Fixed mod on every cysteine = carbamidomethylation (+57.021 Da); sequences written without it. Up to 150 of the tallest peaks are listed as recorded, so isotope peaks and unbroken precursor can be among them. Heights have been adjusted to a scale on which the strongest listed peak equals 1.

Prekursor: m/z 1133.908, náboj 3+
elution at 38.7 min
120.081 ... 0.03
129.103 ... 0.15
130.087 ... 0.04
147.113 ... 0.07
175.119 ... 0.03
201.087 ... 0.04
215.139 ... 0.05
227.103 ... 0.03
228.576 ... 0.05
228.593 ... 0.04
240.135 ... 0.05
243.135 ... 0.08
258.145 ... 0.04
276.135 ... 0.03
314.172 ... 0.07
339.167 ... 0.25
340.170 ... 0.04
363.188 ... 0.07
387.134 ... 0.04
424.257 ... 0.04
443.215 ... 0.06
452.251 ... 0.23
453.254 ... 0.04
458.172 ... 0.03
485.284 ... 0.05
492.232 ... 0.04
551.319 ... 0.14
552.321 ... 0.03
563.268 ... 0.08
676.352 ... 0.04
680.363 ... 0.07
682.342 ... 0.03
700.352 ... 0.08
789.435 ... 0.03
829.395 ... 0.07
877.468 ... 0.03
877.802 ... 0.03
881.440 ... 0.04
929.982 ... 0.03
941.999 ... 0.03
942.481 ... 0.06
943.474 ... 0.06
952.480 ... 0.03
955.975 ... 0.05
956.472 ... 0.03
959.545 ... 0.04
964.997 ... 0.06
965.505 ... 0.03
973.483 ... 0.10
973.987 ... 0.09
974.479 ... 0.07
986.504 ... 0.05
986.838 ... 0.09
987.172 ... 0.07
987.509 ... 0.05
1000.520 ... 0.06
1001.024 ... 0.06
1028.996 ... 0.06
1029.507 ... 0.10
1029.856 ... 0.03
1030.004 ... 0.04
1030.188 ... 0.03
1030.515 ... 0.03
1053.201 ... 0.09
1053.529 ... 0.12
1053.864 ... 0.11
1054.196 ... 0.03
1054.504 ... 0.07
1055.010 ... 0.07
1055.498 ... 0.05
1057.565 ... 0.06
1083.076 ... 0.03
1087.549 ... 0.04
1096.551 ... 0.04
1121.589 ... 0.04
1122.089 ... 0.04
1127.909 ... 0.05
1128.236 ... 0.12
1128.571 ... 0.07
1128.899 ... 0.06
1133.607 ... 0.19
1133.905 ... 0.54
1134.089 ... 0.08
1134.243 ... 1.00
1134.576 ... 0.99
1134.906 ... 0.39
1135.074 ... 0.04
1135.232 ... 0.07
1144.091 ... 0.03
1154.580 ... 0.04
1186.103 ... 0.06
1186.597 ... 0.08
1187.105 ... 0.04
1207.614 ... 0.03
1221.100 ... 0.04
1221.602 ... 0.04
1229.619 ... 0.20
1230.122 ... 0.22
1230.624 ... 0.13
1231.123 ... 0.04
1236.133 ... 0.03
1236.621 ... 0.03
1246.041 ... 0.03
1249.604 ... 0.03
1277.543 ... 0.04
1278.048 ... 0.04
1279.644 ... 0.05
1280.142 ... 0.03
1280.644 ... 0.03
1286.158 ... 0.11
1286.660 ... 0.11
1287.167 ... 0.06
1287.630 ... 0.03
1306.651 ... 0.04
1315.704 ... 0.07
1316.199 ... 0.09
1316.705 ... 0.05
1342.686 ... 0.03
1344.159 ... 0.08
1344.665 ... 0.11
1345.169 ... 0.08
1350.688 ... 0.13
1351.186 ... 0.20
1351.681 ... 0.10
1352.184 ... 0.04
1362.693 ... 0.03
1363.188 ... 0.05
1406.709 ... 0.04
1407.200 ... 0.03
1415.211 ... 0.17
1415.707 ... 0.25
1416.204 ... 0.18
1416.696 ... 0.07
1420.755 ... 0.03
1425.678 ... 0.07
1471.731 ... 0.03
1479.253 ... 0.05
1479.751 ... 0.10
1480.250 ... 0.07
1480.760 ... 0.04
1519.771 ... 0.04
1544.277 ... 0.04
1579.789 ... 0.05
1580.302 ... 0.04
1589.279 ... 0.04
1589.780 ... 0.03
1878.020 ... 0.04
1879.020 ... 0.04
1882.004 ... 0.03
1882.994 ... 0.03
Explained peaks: 147.113 -> y(1) +K, 363.188 -> y(3) +SE, 492.232 -> y(4) +E, 563.268 -> y(5) +A, 676.352 -> y(6) +L, 789.435 -> y(7) +L, 959.545 -> y(9) +GL, 680.363 -> y(12)++ +RDE, 964.997 -> y(17)++, 1000.520 -> y(18)++ +A, 1121.589 -> y(20)++ +EI, 1186.103 -> y(21)++ +E, 1229.619 -> y(22)++ +S, 1286.158 -> y(23)++ +L, 1350.688 -> y(24)++ +E, 1415.211 -> y(25)++ +E, 1479.253 -> y(26)++ +K, 1053.201 -> y(28)+++ +AE, 243.135 -> b(2) +LE, 314.172 -> b(3) +A, 443.215 -> b(4) +E, 700.352 -> b(6) +KE, 829.395 -> b(7) +E, 942.481 -> b(8) +L, 1029.507 -> b(9) +S, 1471.731 -> b(13), 1221.100 -> b(21)++, 1249.604 -> b(22)++ +G, 1362.693 -> b(24)++ +LL, 129.103 -> y(1)-H2O, 130.087 -> y(1)-NH3, 258.145 -> y(2)-H2O, 1406.709 -> y(25)-NH3++, 682.342 -> b(6)-H2O, 215.139 -> a(2), 1127.909 -> precursor-H2O+++, 1128.236 -> precursor-NH3+++, 1133.905 -> precursor+++, 201.087 -> EA internal, 965.505 -> y(17)++ iso1, 1001.024 -> y(18)++ iso1, 1053.529 -> y(28)+++ iso1, 1053.864 -> y(28)+++ iso2, 1054.196 -> y(28)+++ iso3, 1122.089 -> y(20)++ iso1, 1128.571 -> precursor-NH3+++ iso1, 1128.899 -> precursor-NH3+++ iso2, 1134.243 -> precursor+++ iso1, 1134.576 -> precursor+++ iso2, 1134.906 -> precursor+++ iso3, 1186.597 -> y(21)++ iso1, 1187.105 -> y(21)++ iso2, 1221.602 -> b(21)++ iso1, 1230.122 -> y(22)++ iso1, 1230.624 -> y(22)++ iso2, 1231.123 -> y(22)++ iso3, 1286.660 -> y(23)++ iso1, 1287.167 -> y(23)++ iso2, 1351.186 -> y(24)++ iso1, 1351.681 -> y(24)++ iso2, 1352.184 -> y(24)++ iso3, 1363.188 -> b(24)++ iso1, 1407.200 -> y(25)-NH3++ iso1, 1415.707 -> y(25)++ iso1, 1416.204 -> y(25)++ iso2, 1416.696 -> y(25)++ iso3, 1479.751 -> y(26)++ iso1, 1480.250 -> y(26)++ iso2, 1480.760 -> y(26)++ iso3
Possible identities: {"LEAEKEELSEEIAALQQERDEGLLLAESEK": "near certain"}
PTMs: none | Formula: C144H239N37O57 | Calculated monoisotopic mass: 3398.6941 Da | Source protein: Rootletin (CROCC, Q5TZA2) | Organism: Homo sapiens | Precursor neutral mass: 3398.702 Da | Order not fixed by the main ion series: L1-E2, E11-I12, A14-E18, R19-E21, S28-E29

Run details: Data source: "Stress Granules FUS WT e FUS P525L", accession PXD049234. Biological source: Homo sapiens. The sample: material: stress granule immunoprecipitate; genotype: FUS wild type; treatment: anti-GFP pull-down (GFP-G3BP1); stress: sodium arsenite 0.5 mM. Peptides were produced with trypsin as the protease. How were the spectra acquired? On Orbitrap Exploris 480, using HCD.